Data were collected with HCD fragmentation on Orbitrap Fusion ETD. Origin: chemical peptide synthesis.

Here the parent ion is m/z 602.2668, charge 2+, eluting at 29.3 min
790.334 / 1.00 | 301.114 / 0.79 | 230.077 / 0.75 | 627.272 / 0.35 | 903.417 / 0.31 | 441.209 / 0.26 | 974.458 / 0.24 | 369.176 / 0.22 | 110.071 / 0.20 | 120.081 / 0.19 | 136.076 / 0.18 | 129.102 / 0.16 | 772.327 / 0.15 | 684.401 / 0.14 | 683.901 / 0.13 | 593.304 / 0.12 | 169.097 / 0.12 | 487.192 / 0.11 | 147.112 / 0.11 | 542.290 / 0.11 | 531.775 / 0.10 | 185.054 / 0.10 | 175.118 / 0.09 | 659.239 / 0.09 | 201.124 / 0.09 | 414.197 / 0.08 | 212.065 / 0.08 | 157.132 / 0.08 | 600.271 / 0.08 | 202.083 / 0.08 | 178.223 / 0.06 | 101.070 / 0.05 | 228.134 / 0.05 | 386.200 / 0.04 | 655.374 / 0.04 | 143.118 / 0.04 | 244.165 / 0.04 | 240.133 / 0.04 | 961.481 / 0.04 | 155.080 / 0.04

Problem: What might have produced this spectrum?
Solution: DNAIYGEHGDL (very high)

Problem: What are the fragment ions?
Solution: 441.209: y4, 627.272: y6, 790.334: y7, 903.417: y8, 974.458: y9, 230.077: b2, 301.114: b3, 414.197: b4, 772.327: y7-H2O, 212.065: b2-H2O, 202.083: a2, 386.200: a4, 487.192: YGEH internal, 110.071: H immonium, 136.076: Y immonium

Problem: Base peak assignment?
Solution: The ion y7 gives the peak at m/z 790.334; it corresponds to the last 7 residues (YGEHGDL), charge 1+.